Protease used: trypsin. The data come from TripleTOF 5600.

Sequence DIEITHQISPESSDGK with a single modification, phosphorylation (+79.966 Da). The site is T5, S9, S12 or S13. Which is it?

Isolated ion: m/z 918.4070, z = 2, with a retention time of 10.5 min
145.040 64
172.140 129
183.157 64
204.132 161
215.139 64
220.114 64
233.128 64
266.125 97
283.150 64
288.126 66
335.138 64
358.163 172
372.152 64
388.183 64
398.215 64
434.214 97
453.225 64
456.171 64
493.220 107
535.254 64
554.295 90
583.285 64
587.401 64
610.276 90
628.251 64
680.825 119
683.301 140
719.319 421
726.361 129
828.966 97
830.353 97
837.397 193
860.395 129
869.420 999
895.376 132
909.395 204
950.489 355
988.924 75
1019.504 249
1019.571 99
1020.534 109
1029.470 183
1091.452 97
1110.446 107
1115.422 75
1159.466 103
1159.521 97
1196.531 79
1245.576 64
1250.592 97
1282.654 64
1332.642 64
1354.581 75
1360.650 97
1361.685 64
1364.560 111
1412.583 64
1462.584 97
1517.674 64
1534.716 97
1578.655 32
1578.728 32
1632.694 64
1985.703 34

Fits S9, not S12: y5 at 493.220 and y7 at 719.319. What is seen for b7 at 837.397 and b8 at 950.489 fits S9 and does not fit T5. y5 at 493.220 and y7 at 719.319 can be matched with the modification on S9, but not with it on S13. So it is S9: DIEITHQIS(ph)PESSDGK.

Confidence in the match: 99%
Fragment assignments:
m/z 204.132: y2
m/z 215.139: internal-IT
m/z 266.125: internal-HQ
m/z 358.163: b3
m/z 388.183: y4-H2O
m/z 493.220: y5
m/z 683.301: y12^2+
m/z 719.319: y7
m/z 837.397: b7
m/z 869.420: precursor-H3PO4^2+
m/z 909.395: precursor-H2O^2+
m/z 950.489: b8
m/z 1019.504: b9-H3PO4
m/z 1029.470: y10-H3PO4
m/z 1110.446: y10-NH3
m/z 1196.531: b10-H2O
m/z 1332.642: b12-H3PO4
m/z 1412.583: b12-H2O
m/z 1517.674: b13
m/z 1534.716: b14-H3PO4
m/z 1632.694: b14